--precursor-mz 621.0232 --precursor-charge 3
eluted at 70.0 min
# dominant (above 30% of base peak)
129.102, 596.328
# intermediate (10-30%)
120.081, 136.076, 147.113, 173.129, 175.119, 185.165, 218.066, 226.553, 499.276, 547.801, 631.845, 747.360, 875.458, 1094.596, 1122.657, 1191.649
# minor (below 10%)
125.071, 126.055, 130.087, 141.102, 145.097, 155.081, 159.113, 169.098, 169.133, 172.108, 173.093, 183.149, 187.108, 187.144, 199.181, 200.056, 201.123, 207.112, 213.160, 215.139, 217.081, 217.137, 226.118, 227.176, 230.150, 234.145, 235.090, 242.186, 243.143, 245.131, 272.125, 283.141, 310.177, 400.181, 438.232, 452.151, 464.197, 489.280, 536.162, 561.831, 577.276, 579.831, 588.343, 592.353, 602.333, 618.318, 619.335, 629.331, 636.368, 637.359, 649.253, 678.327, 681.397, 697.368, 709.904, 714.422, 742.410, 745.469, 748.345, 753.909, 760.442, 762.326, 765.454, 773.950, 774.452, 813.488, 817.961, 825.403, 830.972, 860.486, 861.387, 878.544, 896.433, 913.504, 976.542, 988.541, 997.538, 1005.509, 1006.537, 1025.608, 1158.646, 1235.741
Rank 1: SLNKFLGLLKEEGSAVR
Probability: 0.99
Elemental formula: C83H141N23O25
Calculated monoisotopic mass: 1860.0469 Da
Intensity explained: 19%
Backbone bonds with an ion: 12 of 16
Source protein: CRISPR-associated protein, Csx2 family (Ferpe_1541, H9UDL5)
Location: 228-244
Neutral mass: 1860.048 Da
Matched peaks:
120.081  imm. F
173.129  a2+
747.360  y7+
875.458  y8+
175.119  y1+
618.318  y6+
201.123  b2+
760.442  b7+
709.904  y13++
489.280  y5+
830.972  y15++
774.452  y14++ isotope
636.368  y12++
579.831  y11++
438.232  y8++
988.541  y9+
773.950  y14++
1158.646  y11+

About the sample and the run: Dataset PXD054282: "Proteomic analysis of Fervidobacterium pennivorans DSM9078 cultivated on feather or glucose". The sample is from Fervidobacterium pennivorans DSM 9078. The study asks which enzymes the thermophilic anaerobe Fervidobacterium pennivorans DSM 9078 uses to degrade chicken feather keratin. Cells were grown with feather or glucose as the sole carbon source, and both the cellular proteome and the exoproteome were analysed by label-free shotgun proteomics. Protease: trypsin. The mass spectrometer was Orbitrap Exploris 480.